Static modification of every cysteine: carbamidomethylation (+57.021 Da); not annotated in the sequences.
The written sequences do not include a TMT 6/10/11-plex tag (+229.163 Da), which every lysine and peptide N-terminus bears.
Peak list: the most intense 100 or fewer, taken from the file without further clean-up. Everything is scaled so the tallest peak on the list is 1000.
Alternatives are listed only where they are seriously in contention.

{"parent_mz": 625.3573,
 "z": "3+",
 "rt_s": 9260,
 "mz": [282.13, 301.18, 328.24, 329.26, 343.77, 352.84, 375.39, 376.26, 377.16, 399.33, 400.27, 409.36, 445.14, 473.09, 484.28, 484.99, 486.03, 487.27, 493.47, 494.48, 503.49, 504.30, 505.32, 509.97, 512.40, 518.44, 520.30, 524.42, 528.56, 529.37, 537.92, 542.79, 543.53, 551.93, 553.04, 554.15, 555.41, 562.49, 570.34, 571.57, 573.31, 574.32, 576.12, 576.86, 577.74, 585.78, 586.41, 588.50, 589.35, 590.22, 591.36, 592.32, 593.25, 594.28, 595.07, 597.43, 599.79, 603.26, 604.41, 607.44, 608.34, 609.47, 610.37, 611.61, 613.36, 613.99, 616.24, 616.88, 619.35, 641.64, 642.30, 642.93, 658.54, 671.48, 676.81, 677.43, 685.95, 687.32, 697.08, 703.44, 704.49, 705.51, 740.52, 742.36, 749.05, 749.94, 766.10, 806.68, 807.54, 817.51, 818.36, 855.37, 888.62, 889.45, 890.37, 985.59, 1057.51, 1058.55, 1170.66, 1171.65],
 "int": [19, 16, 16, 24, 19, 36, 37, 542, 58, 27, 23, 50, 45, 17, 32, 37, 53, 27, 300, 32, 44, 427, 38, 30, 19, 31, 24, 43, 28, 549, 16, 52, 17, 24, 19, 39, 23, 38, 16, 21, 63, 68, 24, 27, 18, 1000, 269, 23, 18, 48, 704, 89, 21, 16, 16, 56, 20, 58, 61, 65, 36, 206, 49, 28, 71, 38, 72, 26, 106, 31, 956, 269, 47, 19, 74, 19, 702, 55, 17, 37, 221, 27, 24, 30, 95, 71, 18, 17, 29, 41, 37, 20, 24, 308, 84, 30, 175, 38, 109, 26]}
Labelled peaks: 376.26 y1; 504.30 y2; 591.36 y3; 704.49 y4; 817.51 y5; 888.62 y6; 985.59 y7; 493.47 y7(2+); 586.41 y9(2+); 703.44 b5; 889.45 b7; 1057.51 b9; 1170.66 b10; 585.78 b10(2+); 642.30 b11(2+); 685.95 b12(2+); 573.31 y3-18; 574.32 y3-17; 619.35 prec-18(3+); 377.16 y1 iso1; 505.32 y2 iso1; 592.32 y3 iso1; 705.51 y4 iso1; 890.37 b7 iso1; 1058.55 b9 iso1
Candidate: ASSLDDAPALISQK
ID confidence: very strong
Formula: C76[13C]8H142N18[15N]2O27 | Monoisotopic mass: 1873.0562 Da | Matched intensity: 65% | Cleavages seen: 8 of 13 | Protein: Complement component C9 (C9, Q62930) | Cleavage: one end was not made by the enzyme | Residues whose order the peaks leave open: A1-D5, D6-A7

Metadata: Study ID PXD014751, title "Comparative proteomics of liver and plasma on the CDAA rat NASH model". Species of origin: Rattus norvegicus. The sample: strain: Han Wistar (RjHan:WI); time: 12 weeks on diet; diet: CDAA and CSAA animals mixed in one TMT plex. Proteins were cut into peptides with trypsin. For these measurements the instrument was Orbitrap Fusion Lumos and fragmentation was done by CID. Expect fragment mass errors of up to 0.5 m/z.